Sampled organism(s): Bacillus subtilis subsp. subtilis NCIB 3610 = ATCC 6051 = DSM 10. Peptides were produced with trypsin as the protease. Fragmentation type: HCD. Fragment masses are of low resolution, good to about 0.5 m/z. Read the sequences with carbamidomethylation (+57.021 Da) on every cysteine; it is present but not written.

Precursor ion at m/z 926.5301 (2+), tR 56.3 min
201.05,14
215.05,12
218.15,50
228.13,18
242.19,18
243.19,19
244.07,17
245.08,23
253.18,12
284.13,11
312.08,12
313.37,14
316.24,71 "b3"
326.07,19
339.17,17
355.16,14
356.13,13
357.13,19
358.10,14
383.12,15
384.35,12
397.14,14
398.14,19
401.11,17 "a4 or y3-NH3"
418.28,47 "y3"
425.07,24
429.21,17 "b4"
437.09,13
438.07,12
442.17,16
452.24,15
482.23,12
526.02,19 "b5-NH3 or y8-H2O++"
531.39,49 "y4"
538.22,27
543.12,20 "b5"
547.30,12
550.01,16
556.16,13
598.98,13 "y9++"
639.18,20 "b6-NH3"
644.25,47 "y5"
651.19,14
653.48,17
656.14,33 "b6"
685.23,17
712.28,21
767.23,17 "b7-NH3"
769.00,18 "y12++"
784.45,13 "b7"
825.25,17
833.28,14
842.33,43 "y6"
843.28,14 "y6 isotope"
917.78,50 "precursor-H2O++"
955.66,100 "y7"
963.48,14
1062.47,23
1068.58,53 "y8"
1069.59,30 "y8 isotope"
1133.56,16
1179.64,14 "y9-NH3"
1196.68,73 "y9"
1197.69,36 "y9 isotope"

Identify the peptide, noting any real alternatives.
ADELNLQILK[Butyryl]LINER
Reliability: 0.90